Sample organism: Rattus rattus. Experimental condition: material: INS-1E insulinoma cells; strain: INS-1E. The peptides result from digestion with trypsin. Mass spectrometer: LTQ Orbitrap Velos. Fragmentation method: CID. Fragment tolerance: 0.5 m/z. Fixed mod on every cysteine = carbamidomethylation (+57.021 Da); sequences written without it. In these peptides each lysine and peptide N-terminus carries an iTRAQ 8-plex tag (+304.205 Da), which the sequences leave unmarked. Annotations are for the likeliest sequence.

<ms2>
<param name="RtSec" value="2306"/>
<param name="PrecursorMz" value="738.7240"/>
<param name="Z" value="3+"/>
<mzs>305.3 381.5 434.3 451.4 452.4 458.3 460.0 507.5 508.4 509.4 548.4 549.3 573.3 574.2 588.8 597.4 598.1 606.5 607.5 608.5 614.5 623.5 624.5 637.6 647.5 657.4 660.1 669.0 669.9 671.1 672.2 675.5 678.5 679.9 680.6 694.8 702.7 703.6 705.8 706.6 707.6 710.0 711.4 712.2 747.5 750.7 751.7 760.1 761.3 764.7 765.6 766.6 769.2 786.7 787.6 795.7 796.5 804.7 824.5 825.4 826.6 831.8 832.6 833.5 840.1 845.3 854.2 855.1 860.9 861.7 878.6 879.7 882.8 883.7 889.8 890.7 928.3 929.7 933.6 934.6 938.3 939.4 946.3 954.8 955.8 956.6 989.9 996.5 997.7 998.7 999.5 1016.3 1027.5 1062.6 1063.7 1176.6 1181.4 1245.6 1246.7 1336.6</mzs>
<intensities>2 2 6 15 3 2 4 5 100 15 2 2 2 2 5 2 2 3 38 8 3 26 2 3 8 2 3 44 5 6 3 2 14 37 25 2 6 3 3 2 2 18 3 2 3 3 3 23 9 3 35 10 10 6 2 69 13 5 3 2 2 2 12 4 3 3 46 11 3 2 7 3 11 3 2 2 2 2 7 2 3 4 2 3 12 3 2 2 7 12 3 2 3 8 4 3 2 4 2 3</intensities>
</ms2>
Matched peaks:
451.4: y1
452.4: y1 M+1
508.4: y2
509.4: y2 M+1
548.4: b2
607.5: y3
608.5: y3 M+1
647.5: b3
669.0: b9²⁺
678.5: y4
747.5: y5-H2O
760.1: b11-H2O²⁺
765.6: y5
766.6: y5 M+1
769.2: b11²⁺
795.7: b12-H2O²⁺
832.6: b5
833.5: b5 M+1
854.2: b13²⁺
878.6: y6
879.7: y6 M+1
882.8: b14²⁺ or y14-NH3²⁺
933.6: b6
934.6: b6 M+1
1062.6: b7
1063.7: b7 M+1
1176.6: b8
First choice: ENVNATENCISAVGK 99%
Modified residues: only the fixed ones | Chemical formula: C78[13C]14H156N26[15N]2O32S | Share of listed intensity explained: 59% | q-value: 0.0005